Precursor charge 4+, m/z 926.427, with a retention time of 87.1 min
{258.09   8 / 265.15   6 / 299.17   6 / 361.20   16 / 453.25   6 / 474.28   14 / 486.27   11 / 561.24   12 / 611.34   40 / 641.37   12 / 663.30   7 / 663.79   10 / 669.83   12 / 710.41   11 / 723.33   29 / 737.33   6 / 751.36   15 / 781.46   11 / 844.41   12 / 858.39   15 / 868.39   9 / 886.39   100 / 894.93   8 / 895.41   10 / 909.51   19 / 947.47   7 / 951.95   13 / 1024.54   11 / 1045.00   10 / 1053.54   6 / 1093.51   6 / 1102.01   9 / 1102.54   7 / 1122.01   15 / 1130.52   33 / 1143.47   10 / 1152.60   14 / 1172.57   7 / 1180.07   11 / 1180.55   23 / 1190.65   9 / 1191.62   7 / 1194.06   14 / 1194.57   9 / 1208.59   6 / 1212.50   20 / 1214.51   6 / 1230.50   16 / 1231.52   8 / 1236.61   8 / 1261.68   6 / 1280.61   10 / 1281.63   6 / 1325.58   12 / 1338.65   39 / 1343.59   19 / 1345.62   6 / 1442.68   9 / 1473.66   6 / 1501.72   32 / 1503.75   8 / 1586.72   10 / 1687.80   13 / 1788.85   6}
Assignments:
y2	361.20
y3	474.28
y4	611.34
y5	710.41
y6	781.46
y7	909.51
y8	1024.54
y9	1152.60
y10	1281.63
y11	1338.65
y11++	669.83
y12	1501.72
y12++	751.36
y13	1687.80
y13++	844.41
y14	1788.85
y14++	894.93
y15++	951.95
y16++	1045.00
y17++	1102.01
y18++	1130.52
y19++	1180.07
y20++	1236.61
b6	723.33
b7	886.39
b9	1143.47
b10	1230.50
b11	1343.59
b12	1442.68
y17-NH3++	1093.51
y18-NH3++	1122.01
b7-H2O	868.39
b10-H2O	1212.50
b11-H2O	1325.58
b11-H2O++	663.30
a7	858.39
int PC[+57.0215]	258.09
int QAV	299.17
Assignment: LHLDEDYPC[+57.0215]SLVGNWNTWYGEQDQAVHLWR picked at isotope +1
Match confidence: 90%
PTMs: carbamidomethylation on C9
Calculated monoisotopic mass: 3700.6794 Da
Intensity explained: 74%
Backbone bonds with an ion: 22 of 29
From protein: Protein NipSnap homolog 1 (NIPSNAP1, Q9BPW8)
Residues the ladder does not order: L1-D6, P8-C9, W29-R30

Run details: Material from Homo sapiens was analysed. Conditions of this sample: material: lung tissue; clinical group: lung adenocarcinoma tumor; method: nanoLC-MS/MS, Q Exactive Plus, data-dependent, label-free. enzyme=trypsin. Ion dissociation was performed by HCD.